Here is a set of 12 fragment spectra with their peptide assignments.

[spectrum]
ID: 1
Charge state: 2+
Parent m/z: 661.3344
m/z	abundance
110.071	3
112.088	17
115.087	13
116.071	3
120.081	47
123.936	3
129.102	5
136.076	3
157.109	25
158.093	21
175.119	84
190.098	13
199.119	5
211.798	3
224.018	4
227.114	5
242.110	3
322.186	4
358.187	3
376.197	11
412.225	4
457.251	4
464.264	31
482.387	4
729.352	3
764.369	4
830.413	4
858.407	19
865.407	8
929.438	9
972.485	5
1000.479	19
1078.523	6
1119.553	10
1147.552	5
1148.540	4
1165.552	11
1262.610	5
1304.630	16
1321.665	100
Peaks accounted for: {"imm R-NH3": 112.088, "imm F": 120.081, "y1-H2O+": 157.109, "y1-NH3+": 158.093, "y1+": 175.119, "b2-NH3+": 227.114, "y2+": 322.186, "b3+": 358.187, "y3-NH3+": 376.197, "b4+": 457.251, "y4+": 464.264, "b7+": 729.352, "y7+": 764.369, "a8+": 830.413, "b8+": 858.407, "y8+": 865.407, "b9+": 929.438, "a10+": 972.485, "b10+": 1000.479, "y10+": 1078.523, "a11+": 1119.553, "b11+": 1147.552, "y11-NH3+": 1148.540, "y11+": 1165.552, "precursor+": 1321.665}
Putative IDs: {"RSNVTGNEAAFR": 0.99}

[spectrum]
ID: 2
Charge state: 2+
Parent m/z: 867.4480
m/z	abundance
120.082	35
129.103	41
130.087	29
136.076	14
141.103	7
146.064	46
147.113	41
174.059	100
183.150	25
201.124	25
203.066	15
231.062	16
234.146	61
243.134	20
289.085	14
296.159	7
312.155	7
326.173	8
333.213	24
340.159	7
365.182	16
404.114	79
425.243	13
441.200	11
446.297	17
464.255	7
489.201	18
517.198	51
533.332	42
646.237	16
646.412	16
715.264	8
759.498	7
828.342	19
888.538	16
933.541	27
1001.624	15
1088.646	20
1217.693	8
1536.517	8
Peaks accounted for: {"y1-H2O+": 129.103, "y1-NH3+": 130.087, "a1+": 146.064, "y1+": 147.113, "b1+": 174.059, "internal-SL": 201.124, "internal-DD-CO": 203.066, "internal-DD": 231.062, "y2+": 234.146, "internal-LE": 243.134, "b2+": 289.085, "y3+": 333.213, "b3+": 404.114, "y4+": 446.297, "a4+": 489.201, "b4+": 517.198, "y5+": 533.332, "b5+": 646.237, "y6+": 646.412, "b6-H2O+": 715.264, "y7+": 759.498, "b7-H2O+": 828.342, "y8+": 888.538, "y9+": 1001.624, "y10+": 1088.646, "y11+": 1217.693}
Putative IDs: {"(ac)-MDDLESLELLSLVSK": 0.99}

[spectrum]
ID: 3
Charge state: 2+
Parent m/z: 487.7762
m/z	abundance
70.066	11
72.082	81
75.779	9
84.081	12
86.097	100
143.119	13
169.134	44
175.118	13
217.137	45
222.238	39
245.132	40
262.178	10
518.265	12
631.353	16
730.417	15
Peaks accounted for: {"imm V": 72.082, "imm L/I": 86.097, "y1+": 175.118, "a2+": 217.137, "b2+": 245.132, "y5+": 518.265, "y6+": 631.353, "y7+": 730.417}
Putative IDs: {"IMVLGATNR": 0.99}

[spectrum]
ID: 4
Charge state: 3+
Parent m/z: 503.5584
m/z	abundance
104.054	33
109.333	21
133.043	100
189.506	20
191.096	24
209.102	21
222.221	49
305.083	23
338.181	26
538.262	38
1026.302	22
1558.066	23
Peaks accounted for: {"imm M": 104.054, "imm C(cam)": 133.043, "b2-H2O+": 191.096, "b2+": 209.102, "y2+": 338.181, "y4+": 538.262}
Putative IDs: {"AHIASEAC(cam)MAEYR": 0.90}

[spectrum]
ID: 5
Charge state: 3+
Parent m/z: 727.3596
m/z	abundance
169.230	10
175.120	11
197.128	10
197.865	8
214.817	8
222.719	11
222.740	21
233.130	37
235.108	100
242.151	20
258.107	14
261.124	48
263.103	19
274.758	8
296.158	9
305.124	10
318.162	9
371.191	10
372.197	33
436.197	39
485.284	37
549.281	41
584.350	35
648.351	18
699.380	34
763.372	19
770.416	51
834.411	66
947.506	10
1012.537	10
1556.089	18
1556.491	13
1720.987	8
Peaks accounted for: {"y1+": 175.120, "a2+": 235.108, "internal-LQ": 242.151, "internal-QE": 258.107, "b2+": 263.103, "y2-NH3+": 305.124, "internal-LQE": 371.191, "y3-CH4SO+": 372.197, "y3+": 436.197, "y4-CH4SO+": 485.284, "y4+": 549.281, "y5-CH4SO+": 584.350, "y5+": 648.351, "y6-CH4SO+": 699.380, "y6+": 763.372, "y7-CH4SO+": 770.416, "y7+": 834.411, "y8+": 947.506, "y9-CH4SO+": 1012.537}
Putative IDs: {"DFSNNSVVLQEIADVLNM(ox)R": 0.90}

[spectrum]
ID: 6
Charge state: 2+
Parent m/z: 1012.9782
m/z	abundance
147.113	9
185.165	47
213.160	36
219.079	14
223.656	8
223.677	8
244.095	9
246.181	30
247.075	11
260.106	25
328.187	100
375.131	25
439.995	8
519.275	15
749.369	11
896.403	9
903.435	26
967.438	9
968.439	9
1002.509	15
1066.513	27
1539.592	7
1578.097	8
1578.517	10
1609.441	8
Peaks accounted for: {"y1+": 147.113, "a2+": 185.165, "b2+": 213.160, "internal-AM(ox)": 219.079, "internal-QD": 244.095, "y2+": 246.181, "internal-DM": 247.075, "internal-MQ": 260.106, "b3+": 328.187, "internal-DMQ": 375.131, "y5+": 519.275, "y7+": 749.369, "y8+": 896.403, "y9+": 967.438, "y9+ M+1": 968.439, "y10-CH4SO+": 1002.509, "y10+": 1066.513}
Putative IDs: {"VLDMQDGSIVAM(ox)TETGDVK": 0.99}

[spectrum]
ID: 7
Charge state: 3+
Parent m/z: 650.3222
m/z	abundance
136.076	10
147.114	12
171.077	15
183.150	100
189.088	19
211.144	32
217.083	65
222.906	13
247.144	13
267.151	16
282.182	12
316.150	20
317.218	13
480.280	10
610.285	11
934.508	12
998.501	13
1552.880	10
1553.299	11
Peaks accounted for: {"imm Y": 136.076, "y1+": 147.114, "internal-PI-CO": 183.150, "a2+": 189.088, "internal-PI": 211.144, "b2+": 217.083, "internal-VF": 247.144, "internal-PIA": 282.182, "b3+": 316.150, "y3+": 317.218, "y4+": 480.280, "b5+": 610.285, "y9+": 998.501}
Putative IDs: {"TDVFFMPIAAQM(ox)TYGIK": 0.85}

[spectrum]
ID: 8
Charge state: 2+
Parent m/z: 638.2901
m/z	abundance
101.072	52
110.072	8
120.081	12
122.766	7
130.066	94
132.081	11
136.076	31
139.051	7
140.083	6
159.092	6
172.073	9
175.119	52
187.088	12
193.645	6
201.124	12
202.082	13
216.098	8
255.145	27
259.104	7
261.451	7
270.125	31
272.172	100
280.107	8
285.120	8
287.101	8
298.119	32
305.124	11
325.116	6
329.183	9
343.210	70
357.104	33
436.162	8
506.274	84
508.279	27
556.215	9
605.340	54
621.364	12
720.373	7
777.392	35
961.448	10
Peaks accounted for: {"imm Q": 101.072, "imm Y": 136.076, "imm W": 159.092, "internal-NG": 172.073, "y1+": 175.119, "internal-SN": 202.082, "y2-NH3+": 255.145, "internal-SNG": 259.104, "a2+": 270.125, "y2+": 272.172, "b2-H2O+": 280.107, "internal-NGD": 287.101, "b2+": 298.119, "y3+": 343.210, "y4+": 506.274, "b5+": 556.215, "y5+": 605.340, "y6+": 720.373, "y7+": 777.392, "y9-NH3+": 961.448}
Putative IDs: {"(pyro)-QWSNGDVYAPR": 0.99}

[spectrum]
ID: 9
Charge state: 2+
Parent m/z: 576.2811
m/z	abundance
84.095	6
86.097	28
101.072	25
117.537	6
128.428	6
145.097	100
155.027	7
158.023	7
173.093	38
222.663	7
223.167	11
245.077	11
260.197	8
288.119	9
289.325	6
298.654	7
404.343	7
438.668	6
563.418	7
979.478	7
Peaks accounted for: {"imm L/I": 86.097, "imm Q": 101.072, "a2+": 145.097, "b2+": 173.093, "internal-DE": 245.077, "y2+": 260.197, "b3+": 288.119, "y8+": 979.478}
Putative IDs: {"TADEFEAQLK": 0.90}

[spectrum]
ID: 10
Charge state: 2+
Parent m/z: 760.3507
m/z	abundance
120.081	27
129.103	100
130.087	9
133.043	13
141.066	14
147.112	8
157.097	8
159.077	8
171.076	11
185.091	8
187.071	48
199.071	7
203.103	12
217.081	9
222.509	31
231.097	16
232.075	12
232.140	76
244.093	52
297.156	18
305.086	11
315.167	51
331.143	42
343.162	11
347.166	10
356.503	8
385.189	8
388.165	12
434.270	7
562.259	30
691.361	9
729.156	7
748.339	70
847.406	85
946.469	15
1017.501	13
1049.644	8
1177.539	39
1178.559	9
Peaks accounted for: {"internal-GV-CO": 129.103, "imm C(cam)": 133.043, "internal-GV": 157.097, "a2+": 159.077, "b2+": 187.071, "internal-C(cam)A": 232.075, "y2+": 232.140, "b3+": 244.093, "a4+": 315.167, "internal-VC(cam)A": 331.143, "b4+": 343.162, "y3+": 347.166, "internal-GVC(cam)A": 388.165, "y5+": 562.259, "y6+": 748.339, "y7+": 847.406, "y8+": 946.469, "y9+": 1017.501, "y10+": 1177.539}
Putative IDs: {"GEGVC(cam)AVVWSQDGR": 0.99}

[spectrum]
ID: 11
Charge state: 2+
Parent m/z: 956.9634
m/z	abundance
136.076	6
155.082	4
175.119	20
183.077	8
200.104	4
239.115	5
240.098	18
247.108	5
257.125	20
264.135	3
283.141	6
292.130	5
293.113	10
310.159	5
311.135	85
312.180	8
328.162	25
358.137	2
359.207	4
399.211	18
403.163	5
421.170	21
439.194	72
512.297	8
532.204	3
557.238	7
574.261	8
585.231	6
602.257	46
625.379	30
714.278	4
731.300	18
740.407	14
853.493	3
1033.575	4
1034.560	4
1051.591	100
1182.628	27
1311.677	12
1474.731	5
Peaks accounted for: {"imm Y": 136.076, "a2+": 155.082, "y1+": 175.119, "b2+": 183.077, "internal-AQ": 200.104, "internal-QQ": 257.125, "internal-QY-CO": 264.135, "a3+": 283.141, "internal-QY": 292.130, "internal-YE": 293.113, "b3+": 311.135, "y2+": 312.180, "internal-AQQ": 328.162, "y3+": 399.211, "internal-QYE-H2O": 403.163, "internal-QYE": 421.170, "b4+": 439.194, "y4+": 512.297, "a5+": 574.261, "b5-NH3+": 585.231, "b5+": 602.257, "y5+": 625.379, "b6-NH3+": 714.278, "b6+": 731.300, "y6+": 740.407, "y7+": 853.493, "y9-H2O+": 1033.575, "y9-NH3+": 1034.560, "y9+": 1051.591, "y10+": 1182.628, "y11+": 1311.677, "y12+": 1474.731}
Putative IDs: {"(pyro)-QAQQYEMPTIDLLSHR": 0.99}

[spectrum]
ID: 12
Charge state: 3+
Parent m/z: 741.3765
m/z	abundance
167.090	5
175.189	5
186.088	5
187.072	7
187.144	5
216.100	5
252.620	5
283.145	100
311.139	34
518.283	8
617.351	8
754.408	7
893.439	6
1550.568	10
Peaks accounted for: {"internal-GE": 187.072, "a2+": 283.145, "b2+": 311.139, "y4+": 518.283, "y5+": 617.351, "y6+": 754.408}
Putative IDs: {"YFLSRPEIGEEFHVELEK": 0.90}

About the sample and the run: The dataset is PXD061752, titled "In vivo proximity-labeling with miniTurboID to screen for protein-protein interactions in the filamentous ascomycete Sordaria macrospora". In terms of species, the sample is from Sordaria macrospora. Protein cleavage by trypsin. Data acquired on Q Exactive HF. Fragments with a clear isotope pattern were recalculated as singly charged ions.